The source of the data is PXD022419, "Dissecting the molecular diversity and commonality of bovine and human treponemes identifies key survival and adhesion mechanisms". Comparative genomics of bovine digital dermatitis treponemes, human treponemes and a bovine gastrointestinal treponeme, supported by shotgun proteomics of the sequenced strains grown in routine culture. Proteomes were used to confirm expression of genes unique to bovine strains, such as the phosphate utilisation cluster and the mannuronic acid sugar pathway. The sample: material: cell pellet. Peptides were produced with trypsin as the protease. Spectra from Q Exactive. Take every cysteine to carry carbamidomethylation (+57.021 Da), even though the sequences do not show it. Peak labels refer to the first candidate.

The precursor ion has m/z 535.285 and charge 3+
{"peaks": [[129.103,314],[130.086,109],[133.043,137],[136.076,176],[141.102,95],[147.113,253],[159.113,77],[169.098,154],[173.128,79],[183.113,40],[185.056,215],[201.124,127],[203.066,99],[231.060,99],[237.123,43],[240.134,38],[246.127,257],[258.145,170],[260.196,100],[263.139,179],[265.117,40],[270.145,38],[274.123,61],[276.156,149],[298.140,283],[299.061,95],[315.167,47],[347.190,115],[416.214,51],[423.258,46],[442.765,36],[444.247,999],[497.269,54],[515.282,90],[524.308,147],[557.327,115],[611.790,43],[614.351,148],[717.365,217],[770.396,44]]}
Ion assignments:
129.103 → y1-H2O+
130.086 → y1-NH3+
133.043 → imm C(cam)
141.102 → internal PA-CO
147.113 → y1+
169.098 → internal PA
173.128 → internal TV-CO
183.113 → internal TV-H2O
201.124 → internal TV
246.127 → internal CI-CO
258.145 → b5++
274.123 → internal CI
276.156 → y2+
298.140 → b3-NH3+
315.167 → b3+
347.190 → y3+
416.214 → b4+
444.247 → y4+
497.269 → b5-H2O+
515.282 → b5+
557.327 → y5+
614.351 → b6+
717.365 → y6+
770.396 → b8-H2O+
Candidate: ADKTVVSSVCIPAEK
Reliability: very high
PTMs: only the fixed ones
Calculated monoisotopic mass: 1602.8287 Da
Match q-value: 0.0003
Neutral mass: 1602.833 Da